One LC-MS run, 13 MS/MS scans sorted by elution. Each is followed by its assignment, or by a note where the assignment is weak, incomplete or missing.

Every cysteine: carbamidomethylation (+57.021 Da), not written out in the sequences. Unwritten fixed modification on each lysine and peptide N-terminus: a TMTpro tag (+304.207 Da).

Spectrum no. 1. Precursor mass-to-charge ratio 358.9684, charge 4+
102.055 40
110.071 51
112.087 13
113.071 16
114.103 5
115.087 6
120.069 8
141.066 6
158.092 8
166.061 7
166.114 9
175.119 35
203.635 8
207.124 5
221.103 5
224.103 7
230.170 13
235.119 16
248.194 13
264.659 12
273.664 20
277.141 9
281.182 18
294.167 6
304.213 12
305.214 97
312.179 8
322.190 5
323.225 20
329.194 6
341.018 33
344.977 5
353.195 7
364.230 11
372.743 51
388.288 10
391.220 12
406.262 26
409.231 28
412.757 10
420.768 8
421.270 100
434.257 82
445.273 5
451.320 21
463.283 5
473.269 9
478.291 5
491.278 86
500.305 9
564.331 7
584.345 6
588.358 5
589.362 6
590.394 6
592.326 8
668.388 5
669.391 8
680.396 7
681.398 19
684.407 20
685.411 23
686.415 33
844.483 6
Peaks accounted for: 451.320 y1 +K; 304.213 y2++ +R; 372.743 y3++ +H; 421.270 y4++ +P; 281.182 y4+++; 500.305 y6++ +GT; 434.257 b1 +E; 491.278 b2 +G; 592.326 b3 +T; 590.394 y2-NH3; 364.230 y3-NH3++; 412.757 y4-NH3++; 473.269 b2-H2O; 406.262 a1; 463.283 a2; 564.331 a3; 478.291 prec+++; 207.124 int PH-CO; 235.119 int PH; 294.167 int HR; 391.220 int PHR; 102.055 imm(E); 110.071 imm(H); 112.087 imm(R-NH3); 305.214 tag ion
Best candidate: EGTPHRK
Estimated confidence: highly likely, 95%
Other contenders: none
Elemental formula: C50[13C]14H107N15[15N]4O17; Precursor mass error: +0.1 ppm; Protein match: Chromodomain-helicase-DNA-binding protein 9 (Chd9, Q8BYH8); Residues: 2206-2212

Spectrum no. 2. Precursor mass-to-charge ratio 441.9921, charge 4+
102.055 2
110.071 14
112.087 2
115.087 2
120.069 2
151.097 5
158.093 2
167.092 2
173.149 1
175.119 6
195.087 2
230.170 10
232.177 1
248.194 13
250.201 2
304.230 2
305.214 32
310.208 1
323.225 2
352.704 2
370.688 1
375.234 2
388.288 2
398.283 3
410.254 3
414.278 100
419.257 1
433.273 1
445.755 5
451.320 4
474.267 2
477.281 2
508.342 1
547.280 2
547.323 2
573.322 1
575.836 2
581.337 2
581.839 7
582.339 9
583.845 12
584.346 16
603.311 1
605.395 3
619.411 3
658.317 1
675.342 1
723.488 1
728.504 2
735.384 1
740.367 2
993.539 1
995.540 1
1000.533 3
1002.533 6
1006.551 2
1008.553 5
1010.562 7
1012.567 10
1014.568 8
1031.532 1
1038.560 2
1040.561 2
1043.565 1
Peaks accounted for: nothing assigned
Best candidate: unassigned

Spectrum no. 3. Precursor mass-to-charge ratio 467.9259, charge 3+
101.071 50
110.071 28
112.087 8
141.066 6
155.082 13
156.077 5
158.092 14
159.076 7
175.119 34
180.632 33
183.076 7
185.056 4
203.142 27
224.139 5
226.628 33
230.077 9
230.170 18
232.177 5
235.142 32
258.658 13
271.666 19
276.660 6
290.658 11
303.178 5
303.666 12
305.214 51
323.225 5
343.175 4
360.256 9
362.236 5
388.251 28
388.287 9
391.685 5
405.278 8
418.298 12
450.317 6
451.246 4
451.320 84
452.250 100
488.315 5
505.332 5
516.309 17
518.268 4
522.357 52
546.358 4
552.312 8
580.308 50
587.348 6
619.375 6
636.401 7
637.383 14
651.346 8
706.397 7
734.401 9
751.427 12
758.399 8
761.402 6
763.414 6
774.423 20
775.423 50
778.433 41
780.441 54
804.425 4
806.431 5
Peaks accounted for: nothing assigned
Best candidate: unassigned

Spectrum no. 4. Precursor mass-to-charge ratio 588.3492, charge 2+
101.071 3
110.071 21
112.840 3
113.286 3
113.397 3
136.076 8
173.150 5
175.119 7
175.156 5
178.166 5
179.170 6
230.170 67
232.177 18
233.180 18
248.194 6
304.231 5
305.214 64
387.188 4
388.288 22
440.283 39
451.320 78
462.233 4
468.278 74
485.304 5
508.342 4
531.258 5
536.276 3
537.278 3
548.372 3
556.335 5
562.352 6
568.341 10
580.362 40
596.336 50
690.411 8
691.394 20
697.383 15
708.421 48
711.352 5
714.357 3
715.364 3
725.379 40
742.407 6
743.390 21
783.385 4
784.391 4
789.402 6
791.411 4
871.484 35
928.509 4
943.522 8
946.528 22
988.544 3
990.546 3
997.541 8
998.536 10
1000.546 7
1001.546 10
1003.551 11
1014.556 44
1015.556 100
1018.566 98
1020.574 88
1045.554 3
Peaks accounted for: nothing assigned
Best candidate: no reliable match

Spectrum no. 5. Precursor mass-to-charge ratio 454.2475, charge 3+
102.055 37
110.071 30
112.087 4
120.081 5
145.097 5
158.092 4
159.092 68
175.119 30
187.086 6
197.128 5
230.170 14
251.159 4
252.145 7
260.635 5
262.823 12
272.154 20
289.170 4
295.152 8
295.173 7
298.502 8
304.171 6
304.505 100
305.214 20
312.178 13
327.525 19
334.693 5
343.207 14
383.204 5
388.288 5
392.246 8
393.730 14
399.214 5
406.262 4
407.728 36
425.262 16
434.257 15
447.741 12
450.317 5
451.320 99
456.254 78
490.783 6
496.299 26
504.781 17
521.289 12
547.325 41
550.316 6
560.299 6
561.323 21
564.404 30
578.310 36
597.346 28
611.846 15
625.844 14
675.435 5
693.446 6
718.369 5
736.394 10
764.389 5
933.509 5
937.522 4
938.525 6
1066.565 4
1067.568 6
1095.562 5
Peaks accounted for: 175.119 y1 +R; 312.178 y2 +H; 425.262 y3 +L; 496.299 y4 +A; 597.346 y5 +T; 434.257 b1 +E; 521.289 b2 +S; 578.310 b3 +G; 764.389 b4 +W; 158.092 y1-NH3; 295.152 y2-NH3; 560.299 b3-H2O; 406.262 a1; 550.316 a3; 736.394 a4; 102.055 imm(E); 110.071 imm(H); 112.087 imm(R-NH3); 159.092 imm(W); 305.214 tag ion
Best candidate: ESGWTALHR
Estimated confidence: almost certain, 99%
Other contenders: none
Elemental formula: C54[13C]7H94N16[15N]2O17; Precursor mass error: -1.0 ppm; Protein match: Inhibitor of Bruton tyrosine kinase (Ibtk, Q6ZPR6); Residues: 84-92

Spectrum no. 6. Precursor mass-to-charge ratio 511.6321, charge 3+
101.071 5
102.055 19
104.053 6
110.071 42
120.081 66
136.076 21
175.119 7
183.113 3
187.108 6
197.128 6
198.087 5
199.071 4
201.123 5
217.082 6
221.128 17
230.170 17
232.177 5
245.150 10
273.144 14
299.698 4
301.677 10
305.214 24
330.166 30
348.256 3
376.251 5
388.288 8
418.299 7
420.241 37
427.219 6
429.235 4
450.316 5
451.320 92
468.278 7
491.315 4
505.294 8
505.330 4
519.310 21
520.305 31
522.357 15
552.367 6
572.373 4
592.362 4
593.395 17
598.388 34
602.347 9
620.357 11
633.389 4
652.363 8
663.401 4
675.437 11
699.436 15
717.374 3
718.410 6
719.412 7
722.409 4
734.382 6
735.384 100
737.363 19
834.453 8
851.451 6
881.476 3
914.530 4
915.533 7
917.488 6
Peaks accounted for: 451.320 y1 +K; 598.388 y2 +F; 299.698 y2++; 699.436 y3 +T; 420.241 b1 +D; 519.310 b2 +V; 620.357 b3 +T; 735.384 b4 +D; 834.453 b5 +V; 602.347 b3-H2O; 717.374 b4-H2O; 917.488 b6-H2O; 491.315 a2; 592.362 a3; 183.113 int VT-H2O; 199.071 int TD-H2O; 201.123 int VT; 217.082 int TD; 120.081 imm(F); 305.214 tag ion
Best candidate: DVTDVTFK
Estimated confidence: almost certain, 98%
Other contenders: none
Elemental formula: C57[13C]14H115N11[15N]4O21; Precursor mass error: +0.1 ppm; Protein match: DNA helicase B (Helb, Q6NVF4); Residues: 818-825

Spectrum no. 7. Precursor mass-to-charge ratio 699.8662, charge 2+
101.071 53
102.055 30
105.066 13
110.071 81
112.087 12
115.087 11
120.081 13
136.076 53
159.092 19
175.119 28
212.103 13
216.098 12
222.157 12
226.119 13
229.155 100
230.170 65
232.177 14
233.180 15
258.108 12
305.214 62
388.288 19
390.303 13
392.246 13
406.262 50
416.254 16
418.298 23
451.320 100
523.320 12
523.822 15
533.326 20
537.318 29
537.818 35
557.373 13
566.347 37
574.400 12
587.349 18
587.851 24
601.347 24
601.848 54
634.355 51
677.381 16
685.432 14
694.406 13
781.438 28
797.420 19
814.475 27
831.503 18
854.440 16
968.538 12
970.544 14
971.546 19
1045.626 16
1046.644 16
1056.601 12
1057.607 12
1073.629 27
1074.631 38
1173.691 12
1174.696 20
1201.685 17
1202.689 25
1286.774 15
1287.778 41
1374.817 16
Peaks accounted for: nothing assigned
Best candidate: unassigned

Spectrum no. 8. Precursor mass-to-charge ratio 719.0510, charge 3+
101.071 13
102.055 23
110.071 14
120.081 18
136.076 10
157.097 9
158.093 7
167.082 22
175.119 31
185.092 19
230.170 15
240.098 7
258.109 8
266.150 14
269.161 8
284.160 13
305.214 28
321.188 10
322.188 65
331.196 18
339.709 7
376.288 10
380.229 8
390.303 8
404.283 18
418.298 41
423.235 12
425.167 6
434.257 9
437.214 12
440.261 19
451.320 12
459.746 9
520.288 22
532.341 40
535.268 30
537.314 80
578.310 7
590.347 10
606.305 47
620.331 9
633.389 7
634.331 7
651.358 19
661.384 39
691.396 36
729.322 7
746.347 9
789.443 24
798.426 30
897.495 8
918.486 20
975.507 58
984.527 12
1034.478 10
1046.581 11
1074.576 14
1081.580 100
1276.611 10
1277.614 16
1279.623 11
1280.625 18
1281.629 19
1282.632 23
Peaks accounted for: nothing assigned
Best candidate: unidentified

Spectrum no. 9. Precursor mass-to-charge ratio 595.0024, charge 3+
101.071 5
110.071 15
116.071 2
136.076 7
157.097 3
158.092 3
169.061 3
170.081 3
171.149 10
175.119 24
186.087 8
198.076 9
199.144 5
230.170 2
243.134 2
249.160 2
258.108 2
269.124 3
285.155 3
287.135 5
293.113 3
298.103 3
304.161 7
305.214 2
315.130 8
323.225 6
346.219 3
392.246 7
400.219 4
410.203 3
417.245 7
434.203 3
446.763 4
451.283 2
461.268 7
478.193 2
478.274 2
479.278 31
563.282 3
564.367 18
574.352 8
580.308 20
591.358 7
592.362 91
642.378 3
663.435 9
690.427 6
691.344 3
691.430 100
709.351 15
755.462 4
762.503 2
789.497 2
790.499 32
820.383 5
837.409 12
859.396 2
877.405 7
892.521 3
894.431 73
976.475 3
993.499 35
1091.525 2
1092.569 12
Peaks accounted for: 175.119 y1 +R; 304.161 y2 +E; 417.245 y3 +L; 580.308 y4 +Y; 709.351 y5 +E; 837.409 y6 +Q; 894.431 y7 +G; 993.499 y8 +V; 1092.569 y9 +V; 392.246 b1 +S; 479.278 b2 +S; 592.362 b3 +L; 691.430 b4 +V; 790.499 b5 +V; 158.092 y1-NH3; 287.135 y2-NH3; 400.219 y3-NH3; 563.282 y4-NH3; 691.344 y5-H2O; 820.383 y6-NH3; 410.203 y6-H2O++; 877.405 y7-NH3; 976.475 y8-NH3; 461.268 b2-H2O; 574.352 b3-H2O; 451.283 a2; 564.367 a3; 663.435 a4; 762.503 a5; 157.097 int VG; 171.149 int VV-CO; 186.087 int GQ; 199.144 int VV; 243.134 int LE; 258.108 int QE; 285.155 int VGQ; 293.113 int EY; 315.130 int GQE; 478.193 int GQEY; 101.071 imm(Q); 136.076 imm(Y); 305.214 tag ion
Best candidate: SSLVVVGQEYLER
Estimated confidence: almost certain, 99%
Other contenders: none
Elemental formula: C73[13C]7H132N18[15N]2O25; Precursor mass error: +0.3 ppm; Protein match: Malonate--CoA ligase ACSF3, mitochondrial (Acsf3, Q3URE1); Residues: 143-155

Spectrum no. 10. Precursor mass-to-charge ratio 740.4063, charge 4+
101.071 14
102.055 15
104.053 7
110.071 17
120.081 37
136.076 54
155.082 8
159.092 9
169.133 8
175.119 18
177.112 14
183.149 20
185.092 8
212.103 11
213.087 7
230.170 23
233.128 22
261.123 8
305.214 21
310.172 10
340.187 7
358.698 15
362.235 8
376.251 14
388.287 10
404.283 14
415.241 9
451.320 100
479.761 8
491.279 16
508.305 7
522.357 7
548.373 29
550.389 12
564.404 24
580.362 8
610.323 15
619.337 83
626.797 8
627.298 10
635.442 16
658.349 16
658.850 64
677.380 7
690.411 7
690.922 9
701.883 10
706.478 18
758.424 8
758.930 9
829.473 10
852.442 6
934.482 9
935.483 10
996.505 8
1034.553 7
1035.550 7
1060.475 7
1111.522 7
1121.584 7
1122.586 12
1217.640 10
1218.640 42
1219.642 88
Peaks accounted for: nothing assigned
Best candidate: no peptide assigned

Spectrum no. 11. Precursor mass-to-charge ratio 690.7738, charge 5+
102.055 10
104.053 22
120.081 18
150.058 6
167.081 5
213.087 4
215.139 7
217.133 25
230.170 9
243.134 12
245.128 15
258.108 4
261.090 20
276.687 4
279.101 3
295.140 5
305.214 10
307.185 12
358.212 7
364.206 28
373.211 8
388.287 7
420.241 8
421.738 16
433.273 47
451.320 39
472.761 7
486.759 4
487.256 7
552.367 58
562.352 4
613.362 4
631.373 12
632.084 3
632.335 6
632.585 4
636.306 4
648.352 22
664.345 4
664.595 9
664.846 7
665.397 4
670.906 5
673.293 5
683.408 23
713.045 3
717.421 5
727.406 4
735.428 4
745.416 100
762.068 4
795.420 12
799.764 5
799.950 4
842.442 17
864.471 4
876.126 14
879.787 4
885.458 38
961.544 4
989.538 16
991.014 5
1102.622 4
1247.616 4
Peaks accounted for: 451.320 y1 +K; 552.367 y2 +T; 276.687 y2++; 683.408 y3 +M; 420.241 b1 +D; 648.352 b3 +ID; 795.420 b4 +F; 670.906 b6++ +LK; 735.428 b7++ +E; 799.950 b8++ +E; 864.471 b9++ +E; 842.442 b15+++; 885.458 b16+++ +E; 665.397 y3-H2O; 727.406 y9-NH3++; 102.055 imm(E); 104.053 imm(M); 120.081 imm(F); 305.214 tag ion
Best candidate: DIDFLKEEEHDRFLEEIMTK
Estimated confidence: almost certain, 99%
Other contenders: none
Elemental formula: C136[13C]21H248N30[15N]6O47S; Precursor mass error: -1.3 ppm; Protein match: Inosine-5'-monophosphate dehydrogenase 2 (Impdh2, P24547); Residues: 162-181

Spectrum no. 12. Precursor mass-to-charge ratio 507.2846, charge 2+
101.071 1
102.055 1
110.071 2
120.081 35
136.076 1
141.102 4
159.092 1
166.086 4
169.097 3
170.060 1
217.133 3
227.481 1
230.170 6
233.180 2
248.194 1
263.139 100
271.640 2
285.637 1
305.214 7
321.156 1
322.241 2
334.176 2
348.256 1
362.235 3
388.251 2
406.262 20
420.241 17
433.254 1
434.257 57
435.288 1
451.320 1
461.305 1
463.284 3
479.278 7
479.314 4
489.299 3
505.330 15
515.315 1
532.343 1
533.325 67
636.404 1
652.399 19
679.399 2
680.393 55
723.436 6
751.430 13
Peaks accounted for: nothing assigned
Best candidate: not identified

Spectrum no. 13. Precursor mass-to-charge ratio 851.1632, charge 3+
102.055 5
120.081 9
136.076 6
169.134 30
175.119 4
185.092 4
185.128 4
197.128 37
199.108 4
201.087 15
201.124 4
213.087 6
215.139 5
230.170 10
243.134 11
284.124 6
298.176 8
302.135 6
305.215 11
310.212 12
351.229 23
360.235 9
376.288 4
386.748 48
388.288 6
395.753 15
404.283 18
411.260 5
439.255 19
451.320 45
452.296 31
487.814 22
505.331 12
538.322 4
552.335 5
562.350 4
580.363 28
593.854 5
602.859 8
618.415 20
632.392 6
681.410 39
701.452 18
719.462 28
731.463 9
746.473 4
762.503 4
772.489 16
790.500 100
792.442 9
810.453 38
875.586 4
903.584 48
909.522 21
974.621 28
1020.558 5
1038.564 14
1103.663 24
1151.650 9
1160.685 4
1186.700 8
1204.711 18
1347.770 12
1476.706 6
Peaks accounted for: 451.320 y1 +K; 580.363 y2 +E; 681.410 y3 +T; 810.453 y4 +E; 909.522 y5 +V; 1038.564 y6 +E; 1151.650 y7 +I; 1347.770 y9 +PV; 404.283 b1 +V; 505.331 b2 +T; 618.415 b3 +L; 719.462 b4 +T; 790.500 b5 +A; 903.584 b6 +I; 974.621 b7 +A; 1103.663 b8 +E; 1204.711 b9 +T; 562.350 y2-H2O; 792.442 y4-H2O; 1020.558 y6-H2O; 701.452 b4-H2O; 772.489 b5-H2O; 1186.700 b9-H2O; 376.288 a1; 762.503 a5; 875.586 a6; 169.134 int PV-CO; 185.128 int AI; 197.128 int PV; 199.108 int TP; 201.087 int AE; 215.139 int TL; 243.134 int IE; 284.124 int AET-H2O; 298.176 int TPV; 302.135 int AET; 310.212 int PVI; 411.260 int TPVI; 439.255 int PVIE; 538.322 int PVIEV; 102.055 imm(E); 305.215 tag ion
Best candidate: VTLTAIAETPVIEVETEK
Estimated confidence: almost certain, 99%
Other contenders: none
Elemental formula: C102[13C]14H197N21[15N]4O37; Precursor mass error: +1.0 ppm

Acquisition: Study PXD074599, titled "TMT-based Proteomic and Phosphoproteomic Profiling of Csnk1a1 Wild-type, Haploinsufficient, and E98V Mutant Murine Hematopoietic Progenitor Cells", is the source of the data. In terms of species, the sample is from Mus musculus. Sample conditions: material: hematopoietic progenitor cells; extract: total proteome; mixed genotypes: Csnk1a1 wild type, heterozygous floxed, haploinsufficient, E98V mutant; fraction: 28. Enzymatic digestion was performed using trypsin. Instrument: Orbitrap Exploris 480, HCD.